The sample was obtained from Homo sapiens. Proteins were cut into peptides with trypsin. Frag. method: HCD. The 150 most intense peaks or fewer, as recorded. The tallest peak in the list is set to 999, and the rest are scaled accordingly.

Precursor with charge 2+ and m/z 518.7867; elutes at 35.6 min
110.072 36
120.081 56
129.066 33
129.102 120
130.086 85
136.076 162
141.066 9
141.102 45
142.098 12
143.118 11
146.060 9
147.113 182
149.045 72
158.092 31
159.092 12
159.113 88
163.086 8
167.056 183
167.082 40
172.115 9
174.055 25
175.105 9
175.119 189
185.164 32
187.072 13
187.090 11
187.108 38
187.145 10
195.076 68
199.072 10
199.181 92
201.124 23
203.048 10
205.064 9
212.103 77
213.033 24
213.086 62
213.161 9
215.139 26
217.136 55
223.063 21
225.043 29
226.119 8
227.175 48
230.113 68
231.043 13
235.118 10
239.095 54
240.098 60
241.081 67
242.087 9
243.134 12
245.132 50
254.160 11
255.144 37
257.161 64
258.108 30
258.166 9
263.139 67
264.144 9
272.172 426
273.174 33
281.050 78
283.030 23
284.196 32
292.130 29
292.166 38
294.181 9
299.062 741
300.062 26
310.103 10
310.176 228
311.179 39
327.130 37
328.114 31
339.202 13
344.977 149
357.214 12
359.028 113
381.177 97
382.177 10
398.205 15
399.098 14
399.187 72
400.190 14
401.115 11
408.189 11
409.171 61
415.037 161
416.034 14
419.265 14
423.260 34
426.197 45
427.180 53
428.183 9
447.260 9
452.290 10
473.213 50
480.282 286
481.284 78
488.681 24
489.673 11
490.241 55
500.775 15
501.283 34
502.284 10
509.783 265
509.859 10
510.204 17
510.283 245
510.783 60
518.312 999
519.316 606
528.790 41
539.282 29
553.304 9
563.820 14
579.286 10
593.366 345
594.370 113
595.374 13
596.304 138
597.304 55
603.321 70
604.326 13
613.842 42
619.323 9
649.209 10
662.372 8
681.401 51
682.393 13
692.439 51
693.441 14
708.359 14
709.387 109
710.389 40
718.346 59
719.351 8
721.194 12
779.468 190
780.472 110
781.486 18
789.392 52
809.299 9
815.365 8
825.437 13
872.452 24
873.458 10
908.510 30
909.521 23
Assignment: QESVLGLYK, 0.99
Molecular formula: C47H77N11O15 | Monoisotopic mass: 1035.5601 Da | Precursor mass error: -1.2 ppm | Share of listed intensity explained: 36% | Bond coverage: 8 of 8 | Neutral mass: 1035.559 Da
Ion assignments:
129.10  y1-H2O
130.09  y1-NH3
136.08  immonium Y
147.11  y1
230.11  a2
240.10  b2-H2O
241.08  b2-NH3
242.09  b2-NH3 M+1
258.11  b2
284.20  internal-LGL
292.17  y2-H2O
310.18  y2
311.18  y2 M+1
327.13  b3-H2O
328.11  b3-NH3
357.21  internal-SVLG
423.26  y3
426.20  b4-H2O
427.18  b4-NH3
428.18  b4-NH3 M+1
447.26  internal-LGLY
480.28  y4
481.28  y4 M+1
509.78  precursor-H2O 2+
510.28  precursor-H2O 2+ M+1
510.78  precursor-H2O 2+ M+2
539.28  b5-H2O
593.37  y5
594.37  y5 M+1
595.37  y5 M+2
596.30  b6-H2O
597.30  b6-H2O M+1
692.44  y6
693.44  y6 M+1
709.39  b7-H2O
710.39  b7-H2O M+1
779.47  y7
780.47  y7 M+1
872.45  b8-H2O
873.46  b8-H2O M+1
908.51  y8
909.52  y8 M+1